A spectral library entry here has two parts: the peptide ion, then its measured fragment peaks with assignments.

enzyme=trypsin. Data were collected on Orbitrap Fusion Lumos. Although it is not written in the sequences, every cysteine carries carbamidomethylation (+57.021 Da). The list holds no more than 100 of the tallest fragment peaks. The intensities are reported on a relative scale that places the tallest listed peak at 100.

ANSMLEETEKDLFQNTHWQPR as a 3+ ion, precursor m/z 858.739
158.090 [9] = a2
169.060 [10] = b2-NH3
175.119 [21] = y1
183.113 [6]
186.087 [38] = b2
191.084 [11] = int SM-CO
201.123 [16] = int DL-CO
202.082 [8] = int NS
212.103 [6]
213.087 [13] = int ET-H2O
215.138 [9] = int LE-CO
217.136 [8]
219.080 [15] = int SM
226.118 [8] = int QP
229.117 [11] = int DL
231.096 [7] = int ET
238.082 [7]
240.134 [11]
243.133 [13] = int LE
244.165 [8]
245.125 [10] = a3
255.109 [35] = b3-H2O
255.145 [13] = y2-NH3
272.171 [61] = y2
273.118 [65] = b3
283.141 [6]
311.135 [23]
328.161 [11]
333.122 [8] = int NSM
342.129 [9]
346.127 [8]
358.158 [9]
362.187 [10] = y5 2+
374.174 [6] = int MLE
386.148 [13] = b4-H2O
400.229 [33] = y3
452.215 [8]
459.207 [8]
474.218 [6] = int TEKD
525.243 [7] = y8-NH3 2+
552.265 [8]
567.242 [9]
572.289 [17]
586.308 [80] = y4
603.264 [8]
605.299 [6]
664.345 [6]
667.297 [7]
696.287 [7]
714.293 [11]
723.365 [66] = y5
732.304 [10]
776.875 [10]
817.397 [9]
824.413 [36] = y6
827.373 [10]
840.902 [7]
845.390 [13]
850.432 [7]
865.411 [18]
938.454 [81] = y7
955.949 [8] = y15-H2O 2+
956.433 [10]
965.453 [8]
975.420 [6]
978.523 [10]
980.440 [14]
1029.475 [10] = y16 2+
1049.494 [12] = y8-NH3
1050.466 [8]
1066.511 [99] = y8
1068.503 [9]
1075.526 [7]
1077.502 [11] = y17-NH3 2+
1086.031 [7] = y17 2+
1115.590 [9]
1128.503 [6]
1139.512 [7]
1170.538 [9]
1184.543 [9]
1185.526 [10]
1186.550 [9] = y19-NH3 2+
1195.574 [8] = y9-H2O
1196.549 [10] = y9-NH3
1213.582 [100] = y9
1215.575 [10]
1299.604 [9]
1309.624 [11]
1326.653 [82] = y10
1389.612 [9]
1424.670 [13] = y11-NH3
1441.692 [95] = y11
1443.688 [14]
1488.702 [8]
1569.769 [65]
1699.798 [11]
1799.876 [20] = y14
2039.951 [32] = y16-H2O
2057.942 [25] = y16
2171.036 [30] = y17
Certainty: very strong

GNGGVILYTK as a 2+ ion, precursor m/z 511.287
101.069 [4]
102.055 [3]
104.053 [4]
110.071 [10]
120.080 [8]
127.050 [17]
129.102 [28] = y1-H2O
130.086 [13] = y1-NH3
136.076 [38] = immonium Y
143.117 [4]
144.077 [3] = a2
147.112 [31] = y1
155.045 [16] = b2-NH3
159.076 [6]
172.071 [24] = b2
173.129 [6]
175.119 [12]
184.071 [11]
185.165 [7] = int VI-CO
187.071 [3]
194.056 [5]
197.128 [5]
199.181 [6] = int IL-CO
201.123 [3]
207.112 [3]
212.067 [5] = b3-NH3
213.160 [6] = int VI
215.139 [5]
216.098 [9]
227.175 [12] = int IL
229.093 [6] = b3
230.151 [9] = y2-H2O
235.108 [4]
235.144 [6]
237.124 [4]
241.093 [24]
248.161 [52] = y2
258.146 [4]
265.121 [8]
268.104 [5] = b4-H2O
269.088 [55] = b4-NH3
270.182 [5] = int GVI
277.155 [4] = int LY
283.140 [4]
293.125 [9]
295.141 [3]
299.208 [3]
315.167 [4]
317.175 [13]
322.151 [12]
323.137 [8]
326.243 [3] = int VIL
327.203 [10] = int GGVI
340.162 [17]
350.143 [9]
368.157 [15] = b5-NH3
378.204 [7] = int LYT
390.239 [6] = int ILY
393.214 [5] = y3-H2O
406.210 [6]
411.224 [56] = y3
412.291 [3]
427.231 [6]
440.286 [7]
447.234 [4]
453.248 [3]
463.231 [8]
464.736 [3]
466.839 [4]
487.299 [11]
490.266 [4]
491.284 [4] = int ILYT
493.214 [4]
502.698 [3]
506.300 [4] = y4-H2O
519.291 [3]
524.309 [62] = y4
602.327 [14]
606.199 [3]
610.284 [3]
619.381 [3] = y5-H2O
637.393 [100] = y5
673.362 [19]
736.462 [17] = y6
737.455 [5]
778.388 [4]
793.483 [13] = y7
808.376 [3]
834.462 [6]
836.425 [10]
850.503 [42] = y8
883.494 [3]
892.467 [3]
912.483 [22]
928.474 [3]
929.498 [8]
961.378 [15]
986.540 [5]
1000.420 [18]
1021.400 [39]
Certainty: very strong

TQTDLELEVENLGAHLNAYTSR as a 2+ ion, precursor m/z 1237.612
175.119 [10] = y1
188.639 [6]
195.076 [11]
230.114 [31] = b2
330.167 [15] = int TDL
331.162 [3] = b3
331.758 [6]
363.202 [7] = y3
424.179 [6]
428.176 [7] = b4-H2O
431.221 [9]
446.186 [21] = b4
459.206 [7] = int TDLE
526.261 [10] = y4
541.266 [13] = b5-H2O
597.302 [16] = y5
670.303 [10] = b6-H2O
711.343 [17] = y6
784.392 [9]
813.418 [43]
824.415 [19] = y7
961.476 [41] = y8
983.510 [15]
1032.511 [18] = y9
1089.538 [100] = y10
1202.629 [13] = y11
1203.622 [15] = y11 isotope
1311.674 [10]
1316.657 [64] = y12
1445.703 [79] = y13
1544.767 [84] = y14
1656.826 [16] = y15-NH3
1657.803 [19]
1673.812 [61] = y15
1786.894 [37] = y16
1897.880 [13]
1906.926 [35]
1915.953 [16] = y17
Certainty: very strong